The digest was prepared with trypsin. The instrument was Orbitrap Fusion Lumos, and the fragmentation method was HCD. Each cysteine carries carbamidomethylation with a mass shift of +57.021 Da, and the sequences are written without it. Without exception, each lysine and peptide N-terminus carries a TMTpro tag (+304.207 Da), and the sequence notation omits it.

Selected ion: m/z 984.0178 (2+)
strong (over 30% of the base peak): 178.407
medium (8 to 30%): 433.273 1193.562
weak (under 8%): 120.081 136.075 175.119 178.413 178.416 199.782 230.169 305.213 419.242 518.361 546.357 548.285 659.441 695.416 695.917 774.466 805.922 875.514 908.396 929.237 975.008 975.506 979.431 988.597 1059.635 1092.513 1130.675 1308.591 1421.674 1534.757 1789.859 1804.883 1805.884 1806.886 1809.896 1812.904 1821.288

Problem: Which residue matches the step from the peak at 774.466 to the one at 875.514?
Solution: gap=101.048; residue=threonine (T); residue mass=101.048

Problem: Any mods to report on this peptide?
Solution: No, nothing to report.

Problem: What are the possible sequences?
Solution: QLLDTIAACEEMLR (very high, 99%)

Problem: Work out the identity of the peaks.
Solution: 175.119 y1 | 419.242 y3 | 548.285 y4 | 908.396 y7 | 979.431 y8 | 1092.513 y9 | 1193.562 y10 | 1308.591 y11 | 1421.674 y12 | 1534.757 y13 | 433.273 b1 | 546.357 b2 | 659.441 b3 | 774.466 b4 | 875.514 b5 | 988.597 b6 | 1059.635 b7 | 1130.675 b8 | 518.361 a2 | 975.008 prec-H2O++ | 975.506 prec-NH3++ | 305.213 tag ion

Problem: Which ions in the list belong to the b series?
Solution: b1, b2, b3, b4, b5, b6, b7 and b8.

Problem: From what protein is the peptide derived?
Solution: Uncharacterized protein C1orf122 (C1orf122, Q6ZSJ8), residues 53 to 66.

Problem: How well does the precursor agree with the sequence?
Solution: By calculation the m/z is 984.0167, which means an error of +1.1 ppm.